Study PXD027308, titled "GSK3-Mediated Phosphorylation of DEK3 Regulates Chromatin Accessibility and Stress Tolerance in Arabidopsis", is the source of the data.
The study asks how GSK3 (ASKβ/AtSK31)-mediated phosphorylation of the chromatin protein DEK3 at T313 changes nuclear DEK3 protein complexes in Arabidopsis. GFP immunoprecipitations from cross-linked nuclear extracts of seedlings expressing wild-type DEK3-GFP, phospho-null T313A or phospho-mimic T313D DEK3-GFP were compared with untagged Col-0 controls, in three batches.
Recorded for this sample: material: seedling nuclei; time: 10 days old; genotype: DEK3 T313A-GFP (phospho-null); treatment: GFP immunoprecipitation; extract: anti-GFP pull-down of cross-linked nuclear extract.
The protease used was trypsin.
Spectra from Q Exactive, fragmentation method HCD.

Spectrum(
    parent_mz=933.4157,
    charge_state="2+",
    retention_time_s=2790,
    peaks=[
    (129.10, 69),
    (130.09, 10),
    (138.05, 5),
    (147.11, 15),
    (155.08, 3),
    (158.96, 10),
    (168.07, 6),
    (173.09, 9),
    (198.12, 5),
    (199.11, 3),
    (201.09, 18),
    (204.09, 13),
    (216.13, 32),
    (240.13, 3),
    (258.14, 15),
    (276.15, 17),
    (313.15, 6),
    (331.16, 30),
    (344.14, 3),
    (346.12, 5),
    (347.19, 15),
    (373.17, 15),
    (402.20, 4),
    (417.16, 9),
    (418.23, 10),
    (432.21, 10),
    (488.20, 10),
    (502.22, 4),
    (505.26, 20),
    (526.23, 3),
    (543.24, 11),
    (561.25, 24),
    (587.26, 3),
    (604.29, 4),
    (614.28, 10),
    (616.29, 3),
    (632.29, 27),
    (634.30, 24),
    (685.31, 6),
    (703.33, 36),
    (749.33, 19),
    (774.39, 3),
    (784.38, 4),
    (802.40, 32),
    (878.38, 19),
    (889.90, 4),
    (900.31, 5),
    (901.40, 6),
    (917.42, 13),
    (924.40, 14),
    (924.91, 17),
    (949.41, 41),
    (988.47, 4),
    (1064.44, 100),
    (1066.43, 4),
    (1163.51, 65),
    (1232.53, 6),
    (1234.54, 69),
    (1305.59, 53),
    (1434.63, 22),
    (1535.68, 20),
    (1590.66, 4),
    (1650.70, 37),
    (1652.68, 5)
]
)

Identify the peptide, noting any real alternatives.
{"SKDTEAAVDAEDESAAEK": "almost certain"}

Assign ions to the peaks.
m/z 147.11: y1
m/z 276.15: y2
m/z 347.19: y3
m/z 418.23: y4
m/z 505.26: y5
m/z 634.30: y6
m/z 749.33: y7
m/z 878.38: y8
m/z 949.41: y9
m/z 1064.44: y10
m/z 1163.51: y11
m/z 1234.54: y12
m/z 1305.59: y13
m/z 1434.63: y14
m/z 1535.68: y15
m/z 1650.70: y16
m/z 889.90: y17²⁺
m/z 216.13: b2
m/z 331.16: b3
m/z 432.21: b4
m/z 561.25: b5
m/z 632.29: b6
m/z 703.33: b7
m/z 802.40: b8
m/z 917.42: b9
m/z 988.47: b10
m/z 1232.53: b12
m/z 1590.66: b16
m/z 129.10: y1-H2O
m/z 130.09: y1-NH3
m/z 258.14: y2-H2O
m/z 616.29: y6-H2O
m/z 198.12: b2-H2O
m/z 199.11: b2-NH3
m/z 313.15: b3-H2O
m/z 543.24: b5-H2O
m/z 614.28: b6-H2O
m/z 685.31: b7-H2O
m/z 784.38: b8-H2O
m/z 604.29: a6
m/z 774.39: a8
m/z 924.40: parent-H2O²⁺
m/z 924.91: parent-NH3²⁺
m/z 173.09: internal EA-CO
m/z 201.09: internal EA
m/z 346.12: internal DTE
m/z 373.17: internal TEAA
m/z 417.16: internal DTEA